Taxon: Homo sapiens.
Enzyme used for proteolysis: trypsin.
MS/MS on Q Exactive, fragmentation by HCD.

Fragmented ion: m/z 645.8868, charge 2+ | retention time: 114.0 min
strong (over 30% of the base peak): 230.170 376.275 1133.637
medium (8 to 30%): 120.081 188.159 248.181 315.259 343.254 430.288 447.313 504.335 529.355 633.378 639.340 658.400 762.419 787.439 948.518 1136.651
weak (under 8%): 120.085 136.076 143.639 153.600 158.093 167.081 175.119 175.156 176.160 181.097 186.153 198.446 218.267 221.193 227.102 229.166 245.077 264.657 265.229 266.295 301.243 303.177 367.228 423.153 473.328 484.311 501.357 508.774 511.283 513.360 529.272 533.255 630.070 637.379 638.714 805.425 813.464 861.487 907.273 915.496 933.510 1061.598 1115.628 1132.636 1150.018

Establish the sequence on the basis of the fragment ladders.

The precursor has m/z 645.8868 and charge 2+, which gives a neutral mass of 1289.759 Da.

y series (read from the C-terminus; start 19.018, water plus a proton):
y1 376.275: +357.257 = K(+229.16)
y2 504.335: +128.060 = Q
y3 633.378: +129.043 = E
y4 762.419: +129.041 = E
y5 861.487: +99.068 = V
y6 948.518: +87.031 = S
Going from the last y ion to the whole peptide (MH+): 342.25 = L/I with the terminal +229.16

With a proton (1.007) as the starting point, the b ladder from the N-terminus reads:
b1 343.254: +342.247 = L/I with the terminal +229.16
b2 430.288: +87.034 = S
b3 529.355: +99.067 = V
b4 658.400: +129.045 = E
b5 787.439: +129.039 = E
b6 915.496: +128.057 = Q
Remaining mass between the last b ion and MH+ - H2O: 357.26 = K(+229.16)

So the match is (tmt)-LSVEEQK(tmt), and its mass works out to 1289.760 Da. Note that the steps do not separate L from I.

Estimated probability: 0.99
Peak assignments: cleaved tag at 230.17; a1 at 315.26; b1 at 343.25; y1 at 376.28; b2 at 430.29; a3 at 501.36; y2 at 504.34; b3 at 529.36; y3 at 633.38; parent-NH3^2 at 637.38; b4 at 658.40; y4 at 762.42; b5 at 787.44; y5 at 861.49; b6 at 915.50; y6 at 948.52